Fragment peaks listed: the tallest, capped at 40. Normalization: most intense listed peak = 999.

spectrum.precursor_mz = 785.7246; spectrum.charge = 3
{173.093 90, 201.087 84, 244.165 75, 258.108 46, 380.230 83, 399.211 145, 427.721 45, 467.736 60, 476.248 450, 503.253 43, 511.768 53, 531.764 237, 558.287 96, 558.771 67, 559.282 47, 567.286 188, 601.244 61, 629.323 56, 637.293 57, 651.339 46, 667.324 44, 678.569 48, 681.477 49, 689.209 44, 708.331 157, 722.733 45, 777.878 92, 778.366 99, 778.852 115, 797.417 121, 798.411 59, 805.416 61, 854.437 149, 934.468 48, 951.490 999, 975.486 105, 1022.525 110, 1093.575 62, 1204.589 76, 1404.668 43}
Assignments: {"244.17": "y2", "558.29": "y6", "629.32": "y7", "797.42": "y9", "399.21": "y9++", "854.44": "y10", "427.72": "y10++", "951.49": "y11", "476.25": "y11++", "1022.53": "y12", "511.77": "y12++", "1093.58": "y13", "201.09": "b2", "651.34": "b6", "503.25": "b9++", "667.32": "b12++", "1404.67": "b13", "934.47": "y11-NH3", "467.74": "y11-NH3++", "1204.59": "y14-NH3", "558.77": "b10-H2O++", "173.09": "a2", "258.11": "EQ internal", "380.23": "PPK(+57.02) internal"}
Candidates:
1. AEPPK(+57.02)APEQEQAAPGPAAGGEAPK | unlikely
2. (+57.02)-AEPPKAPEQEQAAPGPAAGGEAPK | unlikely
The site of the modification is ambiguous.
Observed mass: 2354.152 Da

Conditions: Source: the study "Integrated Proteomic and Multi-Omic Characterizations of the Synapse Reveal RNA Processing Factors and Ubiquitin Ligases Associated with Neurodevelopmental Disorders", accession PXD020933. The study covers Homo sapiens and Mus musculus. Recorded for this sample: strain: hiPSC-derived induced neurons; material: induced neurons; time: 3 weeks; extract: postsynaptic density fraction. Protease used: trypsin. The measurements used Q Exactive as the mass spectrometer and HCD for fragmentation.